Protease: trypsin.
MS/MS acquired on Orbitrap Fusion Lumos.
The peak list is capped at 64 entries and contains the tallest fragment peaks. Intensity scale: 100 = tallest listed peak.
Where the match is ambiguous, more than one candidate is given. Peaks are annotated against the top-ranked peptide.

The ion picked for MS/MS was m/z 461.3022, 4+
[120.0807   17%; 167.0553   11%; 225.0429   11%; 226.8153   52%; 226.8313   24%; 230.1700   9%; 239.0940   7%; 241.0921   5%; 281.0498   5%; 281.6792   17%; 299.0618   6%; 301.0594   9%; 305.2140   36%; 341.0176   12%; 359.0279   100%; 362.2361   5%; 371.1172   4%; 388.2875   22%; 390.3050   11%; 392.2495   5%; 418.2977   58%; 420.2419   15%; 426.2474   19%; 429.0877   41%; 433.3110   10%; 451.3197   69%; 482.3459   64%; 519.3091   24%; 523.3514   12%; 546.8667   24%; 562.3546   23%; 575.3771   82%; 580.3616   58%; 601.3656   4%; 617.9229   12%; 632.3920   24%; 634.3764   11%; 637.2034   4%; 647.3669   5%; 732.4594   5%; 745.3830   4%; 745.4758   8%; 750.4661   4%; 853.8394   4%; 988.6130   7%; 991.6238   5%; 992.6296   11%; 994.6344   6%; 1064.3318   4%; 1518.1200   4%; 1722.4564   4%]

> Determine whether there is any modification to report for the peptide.
Yes, the peptide has a TMTpro tag on the N-terminus, a TMTpro tag on K3 and a TMTpro tag on K8.

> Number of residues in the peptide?
It contains 8 residues.

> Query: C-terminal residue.
Residue: lysine (K).

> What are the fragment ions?
y1 +K(tmtpro) 451.3197, y2 +E 580.3616, y4 +GI 750.4661, b1 +(tmtpro)-I 418.2977, b3^2+ +LK(tmtpro) 482.3459, b4^2+ +E 546.8667, b5^2+ +G 575.3771, y1-18 433.3110, y2-18 562.3546, y2-18^2+ 281.6792, y4-18 732.4594, a1 390.3050, cleaved tag 305.2140

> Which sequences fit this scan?
(tmtpro)-ILK(tmtpro)EGIEK(tmtpro) (confidence 99%)

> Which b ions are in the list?
b1, b3, b4 and b5.

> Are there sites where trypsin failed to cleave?
The number of missed sites is 1: after K3.